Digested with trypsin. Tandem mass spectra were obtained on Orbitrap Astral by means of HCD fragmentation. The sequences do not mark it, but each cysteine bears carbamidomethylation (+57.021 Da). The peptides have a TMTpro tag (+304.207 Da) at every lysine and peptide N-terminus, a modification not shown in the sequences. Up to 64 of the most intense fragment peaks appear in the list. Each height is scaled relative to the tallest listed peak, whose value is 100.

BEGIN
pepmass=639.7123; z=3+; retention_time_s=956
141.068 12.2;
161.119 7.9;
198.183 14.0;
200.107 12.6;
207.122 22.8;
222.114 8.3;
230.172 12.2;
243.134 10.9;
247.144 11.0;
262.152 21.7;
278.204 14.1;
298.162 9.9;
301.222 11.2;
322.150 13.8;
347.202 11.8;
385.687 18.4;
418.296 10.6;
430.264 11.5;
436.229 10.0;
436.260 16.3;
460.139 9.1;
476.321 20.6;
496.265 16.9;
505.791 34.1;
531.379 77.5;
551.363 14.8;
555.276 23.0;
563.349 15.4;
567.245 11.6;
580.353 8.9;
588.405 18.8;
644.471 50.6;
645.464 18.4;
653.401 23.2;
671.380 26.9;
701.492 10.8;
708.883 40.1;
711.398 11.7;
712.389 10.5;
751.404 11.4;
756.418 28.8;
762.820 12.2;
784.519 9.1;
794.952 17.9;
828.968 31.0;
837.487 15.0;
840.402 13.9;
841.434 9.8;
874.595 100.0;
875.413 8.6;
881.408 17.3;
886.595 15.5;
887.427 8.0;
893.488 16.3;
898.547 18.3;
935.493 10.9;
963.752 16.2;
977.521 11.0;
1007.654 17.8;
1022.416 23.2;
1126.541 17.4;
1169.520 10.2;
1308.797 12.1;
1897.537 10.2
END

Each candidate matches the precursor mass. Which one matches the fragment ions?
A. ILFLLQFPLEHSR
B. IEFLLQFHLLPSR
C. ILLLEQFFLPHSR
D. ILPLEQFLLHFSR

It is C, ILLLEQFFLPHSR. Looking at matched b and y ions, we get 4 for A, 2 for B, 9 for C and 3 for D.

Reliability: 0.99
Ions assigned: y3++ 200.107; y2+ 262.152; internal-PHS 322.150; b1+ 418.296; y4+ 496.265; b2+ 531.379; b3+ 644.471; y6+ 756.418; b5+ 886.595; b8+ 1308.797